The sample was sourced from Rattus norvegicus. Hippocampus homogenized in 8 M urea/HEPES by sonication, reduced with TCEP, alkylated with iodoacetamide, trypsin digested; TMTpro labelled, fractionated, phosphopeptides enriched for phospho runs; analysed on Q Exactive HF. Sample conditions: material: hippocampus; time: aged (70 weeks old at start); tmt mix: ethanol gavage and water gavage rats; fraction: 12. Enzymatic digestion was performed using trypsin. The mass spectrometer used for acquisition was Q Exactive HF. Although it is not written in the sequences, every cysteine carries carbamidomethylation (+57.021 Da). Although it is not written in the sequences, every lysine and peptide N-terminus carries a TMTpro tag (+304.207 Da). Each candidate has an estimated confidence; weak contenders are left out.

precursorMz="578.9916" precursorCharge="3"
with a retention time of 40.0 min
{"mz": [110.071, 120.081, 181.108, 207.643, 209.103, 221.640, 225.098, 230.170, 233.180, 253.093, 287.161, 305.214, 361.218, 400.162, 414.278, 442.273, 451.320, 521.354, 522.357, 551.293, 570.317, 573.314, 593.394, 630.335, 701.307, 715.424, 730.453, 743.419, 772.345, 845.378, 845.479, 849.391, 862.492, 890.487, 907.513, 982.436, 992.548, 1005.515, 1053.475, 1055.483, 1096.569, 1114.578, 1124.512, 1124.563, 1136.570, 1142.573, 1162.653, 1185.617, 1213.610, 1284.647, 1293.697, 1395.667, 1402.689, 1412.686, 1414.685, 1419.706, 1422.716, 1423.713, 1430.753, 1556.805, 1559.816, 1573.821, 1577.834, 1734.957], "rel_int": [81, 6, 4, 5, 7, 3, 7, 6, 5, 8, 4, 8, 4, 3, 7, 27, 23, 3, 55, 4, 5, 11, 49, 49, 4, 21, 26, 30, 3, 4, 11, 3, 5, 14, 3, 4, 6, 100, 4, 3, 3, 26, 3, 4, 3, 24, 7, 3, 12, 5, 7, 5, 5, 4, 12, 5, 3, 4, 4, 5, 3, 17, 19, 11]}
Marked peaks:
* 451.320 = y1+
* 522.357 = y2+
* 593.394 = y3+
* 730.453 = y4+
* 845.479 = y5+
* 992.548 = y6+
* 1162.653 = y8+
* 1293.697 = y9+
* 442.273 = b1+
* 221.640 = b1++
* 573.314 = b2+
* 287.161 = b2++
* 630.335 = b3+
* 743.419 = b4+
* 890.487 = b5+
* 1005.515 = b6+
* 1142.573 = b7+
* 1213.610 = b8+
* 1284.647 = b9+
* 1124.563 = b7-H2O+
* 414.278 = a1+
* 715.424 = a4+
* 862.492 = a5+
* 1114.578 = a7+
* 1185.617 = a8+
* 1734.957 = parent+
* 181.108 = internal HA-CO
* 209.103 = internal HA
* 225.098 = internal DH-CO
* 253.093 = internal DH
* 400.162 = internal FDH
* 110.071 = imm H
* 120.081 = imm F
* 305.214 = tag ion
Match: HMGLFDHAAK
Assignment confidence: very strong, 99%
Lower-ranked matches: none close
PTMs: only the fixed ones; Elemental formula: C66[13C]14H125N17[15N]4O19S; Error: -0.2 ppm; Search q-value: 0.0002; Protein: Isocitrate dehydrogenase [NAD] subunit alpha, mitochondrial (Idh3a, Q99NA5); Protein positions: 317-326; Organism: Rattus norvegicus